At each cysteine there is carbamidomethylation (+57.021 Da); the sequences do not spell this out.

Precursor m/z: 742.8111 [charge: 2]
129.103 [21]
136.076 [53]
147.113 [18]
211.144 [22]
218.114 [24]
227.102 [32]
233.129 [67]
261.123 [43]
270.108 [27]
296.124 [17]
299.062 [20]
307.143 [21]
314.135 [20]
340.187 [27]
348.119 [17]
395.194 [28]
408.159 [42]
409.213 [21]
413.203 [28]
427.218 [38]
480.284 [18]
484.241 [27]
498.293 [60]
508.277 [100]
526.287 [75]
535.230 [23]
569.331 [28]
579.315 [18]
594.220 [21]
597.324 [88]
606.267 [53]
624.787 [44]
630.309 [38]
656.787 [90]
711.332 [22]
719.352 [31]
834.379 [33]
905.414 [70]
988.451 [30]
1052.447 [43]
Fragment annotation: y1 +K 147.113; y2 +C 307.143; y4 +NN 535.230; y5 +A 606.267; y6 +I 719.352; y7 +D 834.379; y8 +A 905.414; y9 +M[+15.9949] 1052.447; y11 2+ +PY 656.787; b3 +GDP 270.108; y1-H2O 129.103; y9-CH4SO 988.451; y11-CH4SO 2+ 624.787; int(PYM[+15.9949]) 408.159; int(PYM[+15.9949]AD) 594.220; imm. Y 136.076
Peptide: GDPYM[+15.9949]ADIANNCK
Certainty: 0.99
PTMs: oxidation on M5
Molecular formula: C60H93N17O23S2
Calculated mass: 1483.6072 Da
Precursor error: +0.3 ppm
Share of listed intensity explained: 41%
Backbone bonds with an ion: 10 of 12
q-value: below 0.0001
Protein match: Photosystem II 11 kDa protein (PSB, D8LJ72)

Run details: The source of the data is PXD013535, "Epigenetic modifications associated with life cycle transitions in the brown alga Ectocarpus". Source organism: Ectocarpus siliculosus. Sample conditions: strain: Ec32; material: histones from isolated nuclei; extract: acid-extracted histones, SDS-PAGE gel band, protease digest. The digesting enzyme was trypsin. Precursors were fragmented using HCD; instrument: Q Exactive HF-X.